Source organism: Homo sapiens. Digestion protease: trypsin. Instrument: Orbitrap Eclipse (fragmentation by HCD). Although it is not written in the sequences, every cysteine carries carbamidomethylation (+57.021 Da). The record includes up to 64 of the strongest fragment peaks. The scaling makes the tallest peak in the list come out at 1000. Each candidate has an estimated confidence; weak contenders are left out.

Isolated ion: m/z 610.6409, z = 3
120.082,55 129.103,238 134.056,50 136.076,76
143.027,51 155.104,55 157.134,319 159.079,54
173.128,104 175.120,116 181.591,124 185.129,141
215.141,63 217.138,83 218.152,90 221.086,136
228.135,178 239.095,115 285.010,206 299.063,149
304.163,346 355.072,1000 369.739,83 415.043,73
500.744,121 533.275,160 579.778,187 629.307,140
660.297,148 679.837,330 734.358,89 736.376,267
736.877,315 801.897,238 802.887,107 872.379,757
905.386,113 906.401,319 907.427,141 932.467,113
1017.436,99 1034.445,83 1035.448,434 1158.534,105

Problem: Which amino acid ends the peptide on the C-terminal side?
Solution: R (arginine).

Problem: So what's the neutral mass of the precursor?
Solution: 1828.901 Da, found by subtracting 1.00728 from the m/z and multiplying the difference by 3.

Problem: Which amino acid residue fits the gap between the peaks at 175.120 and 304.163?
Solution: Observed difference: 129.043. Matching residue: glutamate (E). Residue mass: 129.043.

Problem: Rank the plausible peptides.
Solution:
1) AGVMLTVGTKPDGSPDER	almost certain, 99%

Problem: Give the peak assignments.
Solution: y1 (175.120) | b3 (228.135) | y2 (304.163) | y9²⁺ (500.744) | y11²⁺ (579.778) | y12²⁺ (629.307) | y6 (660.297) | y13²⁺ (679.837) | y14²⁺ (736.376) | y14²⁺ M+1 (736.877) | y15²⁺ (801.897) | y8 (872.379) | y11 (1158.534)

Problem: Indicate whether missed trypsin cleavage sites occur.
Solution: No site was missed.

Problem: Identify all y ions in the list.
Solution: y1, y2, y6, y8, y9, y11, y12, y13, y14 and y15.

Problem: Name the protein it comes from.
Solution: Transient receptor potential cation channel subfamily V member 2 (TRPV2, Q9Y5S1), residues 684 to 701.

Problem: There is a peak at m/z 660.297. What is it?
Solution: Peak m/z 660.297 -> y6: the last 6 residues (GSPDER), charge 1+.